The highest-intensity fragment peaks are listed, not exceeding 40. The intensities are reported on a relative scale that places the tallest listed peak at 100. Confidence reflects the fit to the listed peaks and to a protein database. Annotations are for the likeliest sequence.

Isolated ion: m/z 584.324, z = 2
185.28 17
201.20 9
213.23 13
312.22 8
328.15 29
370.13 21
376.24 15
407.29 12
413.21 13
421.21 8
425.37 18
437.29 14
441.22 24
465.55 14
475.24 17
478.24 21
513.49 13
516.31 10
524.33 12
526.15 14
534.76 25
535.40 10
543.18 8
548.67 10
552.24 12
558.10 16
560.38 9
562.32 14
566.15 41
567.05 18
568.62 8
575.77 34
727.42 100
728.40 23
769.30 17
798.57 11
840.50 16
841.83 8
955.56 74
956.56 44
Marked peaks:
y3: 370.13
y6: 727.42
y7: 840.50
y8: 955.56
y8++: 478.24
y9++: 534.76
b2: 213.23
b3: 328.15
b4: 441.22
b7: 798.57
y5-H2O: 562.32
a2: 185.28
a4: 413.21
a5: 560.38
parent-H2O++: 575.77
y6 isotope: 728.40
y8 isotope: 956.56
Leading candidate: VLDIM(ox)PLTLH - 90%; VLDIMP(ox)LTLH - 5%
Modified residues: oxidation on M5; Molecular formula: C53H90N12O15S; Calculated mass: 1166.6369 Da; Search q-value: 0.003; Source protein: ATP-dependent RNA helicase DDX24 (DDX24, Q9GZR7); Taxon: Homo sapiens; Neutral mass: 1166.633 Da; Peptide ends: one end was not made by the enzyme; Residues the ladder does not order: M5-L7, T8-H10

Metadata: This one is from Homo sapiens. Peptides were produced with trypsin as the protease. Fragmentation was carried out by CID, with LTQ Orbitrap Velos as the instrument. Fragment masses are of low resolution, good to about 0.5 m/z.